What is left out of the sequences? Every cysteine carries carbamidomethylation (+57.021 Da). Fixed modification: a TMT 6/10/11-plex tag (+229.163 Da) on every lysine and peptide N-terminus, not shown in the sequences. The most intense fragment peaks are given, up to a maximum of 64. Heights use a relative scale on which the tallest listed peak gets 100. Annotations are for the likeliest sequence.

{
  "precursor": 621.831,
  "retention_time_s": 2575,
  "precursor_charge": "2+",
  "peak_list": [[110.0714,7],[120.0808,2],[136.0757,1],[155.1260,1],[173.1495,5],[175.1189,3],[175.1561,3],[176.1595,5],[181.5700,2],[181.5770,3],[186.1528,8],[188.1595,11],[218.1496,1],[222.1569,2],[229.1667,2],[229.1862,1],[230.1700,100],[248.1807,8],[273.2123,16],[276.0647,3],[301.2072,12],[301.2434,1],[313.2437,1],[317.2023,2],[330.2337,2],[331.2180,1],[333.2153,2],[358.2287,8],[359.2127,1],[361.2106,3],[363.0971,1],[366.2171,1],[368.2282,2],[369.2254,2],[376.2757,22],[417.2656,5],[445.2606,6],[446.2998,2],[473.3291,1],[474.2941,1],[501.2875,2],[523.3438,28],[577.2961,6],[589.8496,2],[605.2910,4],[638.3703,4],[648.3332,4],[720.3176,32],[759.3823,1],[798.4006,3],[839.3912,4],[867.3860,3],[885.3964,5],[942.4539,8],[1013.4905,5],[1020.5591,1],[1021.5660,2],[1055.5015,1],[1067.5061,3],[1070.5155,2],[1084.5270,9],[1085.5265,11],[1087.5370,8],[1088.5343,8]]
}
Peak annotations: 376.2757 = y1 +K | 523.3438 = y2 +F | 638.3703 = y3 +D | 798.4006 = y4 +C | 942.4539 = y6 +GS | 301.2072 = b1 +A | 358.2287 = b2 +G | 445.2606 = b3 +S | 605.2910 = b4 +C | 720.3176 = b5 +D | 867.3860 = b6 +F | 273.2123 = a1 | 330.2337 = a2 | 417.2656 = a3 | 577.2961 = a4 | 839.3912 = a6 | 363.0971 = int SCD | 120.0808 = immonium F | 230.1700 = intact tag
Possible identities:
1. AGSCDFK | 0.99
Theoretical neutral mass: 1241.6480 Da | Backbone bonds with an ion: 6 of 6 | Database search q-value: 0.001 | Neutral mass: 1241.647 Da | Specificity: one end was not made by the enzyme

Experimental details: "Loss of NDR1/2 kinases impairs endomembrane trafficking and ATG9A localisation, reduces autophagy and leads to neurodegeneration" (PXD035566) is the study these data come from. Sample source (organism): Mus musculus. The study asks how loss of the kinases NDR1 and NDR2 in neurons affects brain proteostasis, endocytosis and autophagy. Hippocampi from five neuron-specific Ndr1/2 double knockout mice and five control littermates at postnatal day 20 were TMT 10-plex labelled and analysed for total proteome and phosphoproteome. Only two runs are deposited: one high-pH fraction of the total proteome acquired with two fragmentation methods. Sample details: strain: C57BL/6J background; material: hippocampus; time: postnatal day 20; extract: total proteome (phospho-enrichment flow-through), high-pH reversed-phase fraction; tmt mix: 5 control and 5 Ndr1/2 double knockout hippocampi; fraction: high-pH fraction 4. Proteins were digested with trypsin. For these measurements the instrument was Orbitrap Eclipse and fragmentation was done by HCD.